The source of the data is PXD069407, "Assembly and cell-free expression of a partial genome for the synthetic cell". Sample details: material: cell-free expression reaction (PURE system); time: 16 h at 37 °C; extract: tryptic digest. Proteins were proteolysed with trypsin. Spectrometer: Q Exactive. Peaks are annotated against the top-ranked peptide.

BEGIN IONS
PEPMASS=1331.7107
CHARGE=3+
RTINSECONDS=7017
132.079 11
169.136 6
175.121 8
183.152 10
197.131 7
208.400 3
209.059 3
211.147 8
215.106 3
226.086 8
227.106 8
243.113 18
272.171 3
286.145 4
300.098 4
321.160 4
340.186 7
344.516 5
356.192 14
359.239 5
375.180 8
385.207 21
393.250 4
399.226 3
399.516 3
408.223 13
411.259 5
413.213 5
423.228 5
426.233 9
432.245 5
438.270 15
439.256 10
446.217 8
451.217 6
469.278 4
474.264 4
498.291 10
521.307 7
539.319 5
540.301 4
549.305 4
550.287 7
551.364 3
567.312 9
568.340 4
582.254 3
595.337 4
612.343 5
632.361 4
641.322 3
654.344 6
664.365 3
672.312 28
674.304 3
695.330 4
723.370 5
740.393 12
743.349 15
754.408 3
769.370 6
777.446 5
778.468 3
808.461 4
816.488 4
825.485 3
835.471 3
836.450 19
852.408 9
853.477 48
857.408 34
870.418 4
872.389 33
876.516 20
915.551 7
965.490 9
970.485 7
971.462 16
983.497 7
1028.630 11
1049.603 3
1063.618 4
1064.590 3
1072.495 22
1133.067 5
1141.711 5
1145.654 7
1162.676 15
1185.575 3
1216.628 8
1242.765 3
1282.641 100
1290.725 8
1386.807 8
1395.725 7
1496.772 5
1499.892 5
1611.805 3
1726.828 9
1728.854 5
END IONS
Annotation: 175.12 is y(1); 272.17 is y(2); 375.18 is y(3); 446.22 is y(4); 672.31 is y(6); 743.35 is y(7); 872.39 is y(8); 971.46 is y(9); 1072.50 is y(10); 1282.64 is y(12); 1395.73 is y(13); 1496.77 is y(14); 1611.81 is y(15); 1726.83 is y(16); 1133.07 is y(22)++; 215.11 is b(2); 385.21 is b(4); 498.29 is b(5); 740.39 is b(7); 853.48 is b(8); 1063.62 is b(10); 1162.68 is b(11); 1290.73 is b(12); 723.37 is b(7)-NH3; 835.47 is b(8)-H2O; 836.45 is b(8)-NH3; 1145.65 is b(11)-NH3; 825.49 is a(8); 340.19 is internal PEI; 356.19 is internal LNQ; 411.26 is internal PITV; 426.23 is internal PVGAT; 438.27 is internal PLVQ; 439.26 is internal PEIV; 469.28 is internal LNQL; 539.32 is internal PVGATI; 540.30 is internal PITVE; 664.37 is internal PLVQPE
Possible sequences: {"DVAVLNQLPLVQPEIVPVGATIDDTLPITVEAPEACPR": 0.99}
Mods: none; Elemental formula: C178H294N44O57S; Precursor mass error: -1.9 ppm; Matched intensity: 56%; Bond coverage: 23 of 37; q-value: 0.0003; Observed mass: 3992.110 Da